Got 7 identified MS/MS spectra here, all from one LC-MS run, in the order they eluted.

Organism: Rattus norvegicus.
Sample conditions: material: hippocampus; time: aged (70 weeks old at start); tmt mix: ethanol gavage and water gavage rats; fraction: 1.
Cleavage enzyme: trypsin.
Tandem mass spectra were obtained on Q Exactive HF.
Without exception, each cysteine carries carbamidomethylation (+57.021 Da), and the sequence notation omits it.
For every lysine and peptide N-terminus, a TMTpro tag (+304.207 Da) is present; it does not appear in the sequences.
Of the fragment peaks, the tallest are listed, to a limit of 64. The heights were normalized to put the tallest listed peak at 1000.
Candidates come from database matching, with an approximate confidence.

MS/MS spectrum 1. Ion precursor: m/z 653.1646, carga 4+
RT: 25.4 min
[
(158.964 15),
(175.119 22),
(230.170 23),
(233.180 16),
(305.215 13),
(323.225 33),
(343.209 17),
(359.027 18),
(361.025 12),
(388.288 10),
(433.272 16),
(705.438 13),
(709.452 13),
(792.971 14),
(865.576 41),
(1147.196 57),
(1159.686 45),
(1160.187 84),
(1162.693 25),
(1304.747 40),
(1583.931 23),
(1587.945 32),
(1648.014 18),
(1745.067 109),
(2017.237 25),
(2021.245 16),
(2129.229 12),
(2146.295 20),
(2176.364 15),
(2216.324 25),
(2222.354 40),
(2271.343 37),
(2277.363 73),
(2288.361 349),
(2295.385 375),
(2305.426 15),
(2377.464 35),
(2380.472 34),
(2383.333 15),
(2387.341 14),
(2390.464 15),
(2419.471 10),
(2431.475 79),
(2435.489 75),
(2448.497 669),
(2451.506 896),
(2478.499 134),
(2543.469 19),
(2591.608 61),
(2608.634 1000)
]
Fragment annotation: y1+ (175.12); cleaved tag (305.22); y3+ (343.21); b1+ (433.27); b2+ (865.58); y9+ (1648.01); y10+ (1745.07)
Sequence: QKPPQKSKQPAR, strong, 90%
Monoisotopic mass: 2608.6283 Da
Precursor mass error: +0.4 ppm

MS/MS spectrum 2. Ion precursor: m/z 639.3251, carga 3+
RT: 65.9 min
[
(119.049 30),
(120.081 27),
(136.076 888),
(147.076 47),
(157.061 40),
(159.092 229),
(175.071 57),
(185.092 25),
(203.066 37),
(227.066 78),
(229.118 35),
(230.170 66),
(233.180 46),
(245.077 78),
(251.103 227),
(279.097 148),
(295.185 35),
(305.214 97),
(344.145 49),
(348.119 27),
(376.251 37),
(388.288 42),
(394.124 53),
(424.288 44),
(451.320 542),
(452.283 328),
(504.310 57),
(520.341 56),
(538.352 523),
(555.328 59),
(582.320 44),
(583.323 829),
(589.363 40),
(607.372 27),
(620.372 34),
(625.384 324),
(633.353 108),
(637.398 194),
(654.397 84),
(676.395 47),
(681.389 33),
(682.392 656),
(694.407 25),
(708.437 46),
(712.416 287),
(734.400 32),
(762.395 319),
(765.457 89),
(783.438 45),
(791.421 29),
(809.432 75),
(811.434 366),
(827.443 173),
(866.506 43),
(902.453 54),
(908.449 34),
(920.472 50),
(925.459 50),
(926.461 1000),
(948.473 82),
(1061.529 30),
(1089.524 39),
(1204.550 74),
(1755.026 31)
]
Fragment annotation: imm(F) (120.08); imm(Y) (136.08); int(SS-CO) (147.08); int(SS-H2O) (157.06); int(SS) (175.07); int(DS) (203.07); int(ED-H2O) (227.07); int(VE) (229.12); int(ED) (245.08); int(DY-CO) (251.10); int(DY) (279.10); cleaved tag (305.21); int(VED) (344.15); int(DYD) (394.12); a1+ (424.29); y1+ (451.32); b1+ (452.28); y2-H2O+ (520.34); y2+ (538.35); a2+ (555.33); b2+ (583.32); y3-H2O+ (607.37); y3+ (625.38); a3+ (654.40); b3+ (682.39); y4-H2O+ (694.41); y4+ (712.42); a4+ (783.44); y5-H2O+ (809.43); b4+ (811.43); y5+ (827.44); b5-H2O+ (908.45); b5+ (926.46); a6+ (1061.53); b6+ (1089.52); b7+ (1204.55)
Sequence: FMVEDYDSSSK, very strong, 99%
Monoisotopic mass: 1914.9530 Da
Precursor mass error: +0.2 ppm

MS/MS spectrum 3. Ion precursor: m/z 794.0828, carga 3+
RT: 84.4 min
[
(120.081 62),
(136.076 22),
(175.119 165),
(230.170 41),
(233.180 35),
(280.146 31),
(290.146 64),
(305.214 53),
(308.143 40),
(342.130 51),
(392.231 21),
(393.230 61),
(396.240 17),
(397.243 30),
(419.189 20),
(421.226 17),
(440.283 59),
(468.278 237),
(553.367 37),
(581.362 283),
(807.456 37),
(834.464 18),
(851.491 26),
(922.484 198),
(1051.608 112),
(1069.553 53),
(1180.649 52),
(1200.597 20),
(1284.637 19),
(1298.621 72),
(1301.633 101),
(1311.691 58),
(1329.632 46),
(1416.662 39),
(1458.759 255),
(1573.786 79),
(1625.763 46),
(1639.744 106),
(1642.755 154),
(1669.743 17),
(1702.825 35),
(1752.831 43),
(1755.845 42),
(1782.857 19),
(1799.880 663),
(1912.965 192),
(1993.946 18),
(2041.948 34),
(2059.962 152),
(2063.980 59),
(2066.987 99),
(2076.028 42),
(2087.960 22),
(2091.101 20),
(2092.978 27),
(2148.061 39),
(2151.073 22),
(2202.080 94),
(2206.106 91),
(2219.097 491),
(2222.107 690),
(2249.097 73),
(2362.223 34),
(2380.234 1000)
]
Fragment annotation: imm(F) (120.08); imm(Y) (136.08); y1+ (175.12); y2+ (290.15); cleaved tag (305.21); int(PED) (342.13); y3+ (419.19); a1+ (440.28); b1+ (468.28); a2+ (553.37); b2+ (581.36); b4+ (807.46); y4-NH3+ (834.46); y4+ (851.49); b5+ (922.48); y6+ (1051.61); b6+ (1069.55); y7+ (1180.65); b7+ (1200.60); a8+ (1301.63); y8+ (1311.69); b8+ (1329.63); b9+ (1416.66); y9+ (1458.76); y10+ (1573.79); y11+ (1702.83); y12-NH3+ (1782.86); y12+ (1799.88); y13+ (1912.97); b12+ (2091.10); b13+ (2206.11); prec+ (2380.23)
Sequence: YLPEDFMESLKEDR, very strong, 99%
Monoisotopic mass: 2379.2277 Da
Precursor mass error: -0.5 ppm

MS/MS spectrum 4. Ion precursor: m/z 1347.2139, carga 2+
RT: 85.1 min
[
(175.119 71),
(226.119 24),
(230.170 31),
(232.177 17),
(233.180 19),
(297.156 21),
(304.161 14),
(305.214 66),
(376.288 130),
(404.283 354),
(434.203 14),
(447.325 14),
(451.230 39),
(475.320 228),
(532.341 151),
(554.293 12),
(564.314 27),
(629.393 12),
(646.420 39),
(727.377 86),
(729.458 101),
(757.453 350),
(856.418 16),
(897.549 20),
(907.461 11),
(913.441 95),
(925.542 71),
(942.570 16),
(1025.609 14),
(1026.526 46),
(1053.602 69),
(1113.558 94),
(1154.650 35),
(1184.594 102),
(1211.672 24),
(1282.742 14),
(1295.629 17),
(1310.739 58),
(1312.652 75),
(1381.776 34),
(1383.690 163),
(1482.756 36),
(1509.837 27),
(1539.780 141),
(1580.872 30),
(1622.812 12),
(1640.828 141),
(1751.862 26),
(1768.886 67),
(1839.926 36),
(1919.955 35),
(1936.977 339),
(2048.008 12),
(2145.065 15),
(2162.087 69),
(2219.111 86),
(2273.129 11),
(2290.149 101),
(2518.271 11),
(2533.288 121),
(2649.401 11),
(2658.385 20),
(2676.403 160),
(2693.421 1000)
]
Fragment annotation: y1+ (175.12); int(PQ) (226.12); int(QPA) (297.16); y2+ (304.16); cleaved tag (305.21); a1+ (376.29); b1+ (404.28); y3-NH3+ (434.20); a2+ (447.33); y3+ (451.23); b2+ (475.32); b3+ (532.34); int(PAQTGV) (554.29); y4+ (564.31); b4+ (629.39); y5+ (727.38); a5+ (729.46); b5+ (757.45); y6+ (856.42); a7+ (897.55); y7+ (913.44); b7+ (925.54); a8+ (1025.61); y8+ (1026.53); b8+ (1053.60); y9+ (1113.56); b9+ (1154.65); y10+ (1184.59); b10+ (1211.67); a11+ (1282.74); y11-NH3+ (1295.63); b11+ (1310.74); y11+ (1312.65); b12+ (1381.78); y12+ (1383.69); y13+ (1482.76); b13+ (1509.84); y14+ (1539.78); b14+ (1580.87); y15-H2O+ (1622.81); y15+ (1640.83); y16-NH3+ (1751.86); y16+ (1768.89); y17+ (1839.93); y18-NH3+ (1919.96); y18+ (1936.98); y19-NH3+ (2048.01); y20-NH3+ (2145.07); y20+ (2162.09); y21+ (2219.11); y22-NH3+ (2273.13); y22+ (2290.15); prec+ (2693.42)
Sequence: VAGPQPAQTGVAQASLGEYLFER, very strong, 99%
Monoisotopic mass: 2692.4145 Da
Precursor mass error: -0.5 ppm

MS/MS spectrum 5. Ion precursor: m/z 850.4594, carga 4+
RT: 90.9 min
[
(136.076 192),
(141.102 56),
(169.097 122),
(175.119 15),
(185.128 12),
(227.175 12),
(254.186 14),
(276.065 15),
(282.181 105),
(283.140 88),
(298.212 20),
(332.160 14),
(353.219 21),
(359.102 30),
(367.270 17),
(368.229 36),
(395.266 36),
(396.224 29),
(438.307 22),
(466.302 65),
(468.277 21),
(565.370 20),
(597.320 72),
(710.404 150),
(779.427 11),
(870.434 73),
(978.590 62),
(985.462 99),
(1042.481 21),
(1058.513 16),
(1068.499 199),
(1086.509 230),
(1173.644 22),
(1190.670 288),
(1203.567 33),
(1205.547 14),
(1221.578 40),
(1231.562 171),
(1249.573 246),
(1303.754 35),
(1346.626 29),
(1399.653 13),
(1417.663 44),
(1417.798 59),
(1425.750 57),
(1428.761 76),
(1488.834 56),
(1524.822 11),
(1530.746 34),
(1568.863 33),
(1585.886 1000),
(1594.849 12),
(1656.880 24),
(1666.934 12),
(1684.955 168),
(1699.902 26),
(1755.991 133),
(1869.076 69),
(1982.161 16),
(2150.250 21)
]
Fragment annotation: imm(Y) (136.08); int(PA-CO) (141.10); int(PA) (169.10); y1+ (175.12); int(AL) (185.13); int(LL) (227.18); int(CD) (276.07); int(PAL) (282.18); int(PAN) (283.14); int(ALL) (298.21); int(YPA) (332.16); int(PALL) (395.27); int(PANI) (396.22); int(PALLA) (466.30); b1+ (468.28); int(PALLAV) (565.37); b2+ (597.32); b3+ (710.40); b4+ (870.43); y5+ (978.59); b5+ (985.46); a6+ (1058.51); b6-H2O+ (1068.50); b6+ (1086.51); y7-NH3+ (1173.64); y7+ (1190.67); a7+ (1221.58); b7-H2O+ (1231.56); b7+ (1249.57); y8+ (1303.75); b8+ (1346.63); b9-H2O+ (1399.65); b9+ (1417.66); y9+ (1417.80); y10+ (1488.83); b10+ (1530.75); y11-NH3+ (1568.86); y11+ (1585.89); y12-H2O+ (1666.93); y12+ (1684.96); prec++ (1699.90); y13+ (1755.99); y14+ (1869.08); y15+ (1982.16); y17+ (2150.25)
Sequence: YELCDTYPALLAVPANIPDEELKR, very strong, 99%
Monoisotopic mass: 3397.8089 Da
Precursor mass error: -0.1 ppm

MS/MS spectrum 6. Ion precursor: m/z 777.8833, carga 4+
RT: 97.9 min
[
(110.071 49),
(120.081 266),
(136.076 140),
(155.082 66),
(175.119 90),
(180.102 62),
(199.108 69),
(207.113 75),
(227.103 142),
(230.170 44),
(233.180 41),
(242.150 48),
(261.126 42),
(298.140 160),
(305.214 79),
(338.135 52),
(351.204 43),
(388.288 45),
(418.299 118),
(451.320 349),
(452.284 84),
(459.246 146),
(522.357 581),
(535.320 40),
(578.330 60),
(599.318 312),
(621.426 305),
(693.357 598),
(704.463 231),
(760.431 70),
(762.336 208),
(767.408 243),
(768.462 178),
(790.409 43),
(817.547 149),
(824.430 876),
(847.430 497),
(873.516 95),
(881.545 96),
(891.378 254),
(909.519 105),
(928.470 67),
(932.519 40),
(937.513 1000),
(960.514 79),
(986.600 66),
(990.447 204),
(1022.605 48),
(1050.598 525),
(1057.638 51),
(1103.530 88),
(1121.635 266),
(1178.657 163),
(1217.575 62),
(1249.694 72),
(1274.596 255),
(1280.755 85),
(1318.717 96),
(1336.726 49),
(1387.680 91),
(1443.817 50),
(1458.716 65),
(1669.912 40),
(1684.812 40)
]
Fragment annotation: imm(H) (110.07); imm(F) (120.08); y1+ (175.12); int(ALG) (242.15); int(PEA) (298.14); cleaved tag (305.21); b1+ (418.30); y3+ (459.25); b2+ (578.33); b3+ (693.36); y6+ (762.34); b4+ (790.41); b5+ (847.43); y7+ (891.38); a6+ (932.52); b6+ (960.51); y8+ (990.45); y9+ (1103.53); y10+ (1217.58); y11+ (1274.60); y12+ (1387.68); y13+ (1458.72); y15+ (1684.81)
Sequence: ICDPGLTSFEPEALGNLVEGMDFHR, very strong, 99%
Monoisotopic mass: 3107.5017 Da
Precursor mass error: +0.8 ppm

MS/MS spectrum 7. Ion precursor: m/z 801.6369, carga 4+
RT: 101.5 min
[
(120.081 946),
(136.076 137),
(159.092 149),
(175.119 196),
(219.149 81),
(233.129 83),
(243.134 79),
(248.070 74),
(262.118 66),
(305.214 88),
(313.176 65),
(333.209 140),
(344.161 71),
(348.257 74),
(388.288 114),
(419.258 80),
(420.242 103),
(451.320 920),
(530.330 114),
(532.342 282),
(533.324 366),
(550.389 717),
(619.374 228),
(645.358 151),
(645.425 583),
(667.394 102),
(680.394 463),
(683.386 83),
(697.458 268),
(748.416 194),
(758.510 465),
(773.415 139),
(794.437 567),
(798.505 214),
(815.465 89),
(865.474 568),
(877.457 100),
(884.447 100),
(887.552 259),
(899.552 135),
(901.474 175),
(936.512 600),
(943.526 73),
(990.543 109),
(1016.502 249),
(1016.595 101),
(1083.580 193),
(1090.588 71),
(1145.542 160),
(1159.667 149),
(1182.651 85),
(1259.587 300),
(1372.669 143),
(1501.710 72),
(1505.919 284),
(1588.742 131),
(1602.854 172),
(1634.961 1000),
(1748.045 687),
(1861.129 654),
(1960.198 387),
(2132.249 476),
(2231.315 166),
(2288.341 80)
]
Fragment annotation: imm(F) (120.08); imm(W) (159.09); y1+ (175.12); cleaved tag (305.21); b1+ (420.24); y4+ (530.33); b2+ (533.32); y5+ (645.36); b3+ (680.39); y6+ (773.42); b4+ (794.44); b5+ (865.47); y7-NH3+ (884.45); y7+ (901.47); b6+ (936.51); y8+ (1016.50); b7+ (1083.58); y9+ (1145.54); b8+ (1182.65); y10+ (1259.59); y11+ (1372.67); y12+ (1501.71); y13+ (1588.74)
Sequence: DLFNAAFVSCWSELNEDQQDELIR, very strong, 99%
Monoisotopic mass: 3202.5202 Da
Precursor mass error: -0.5 ppm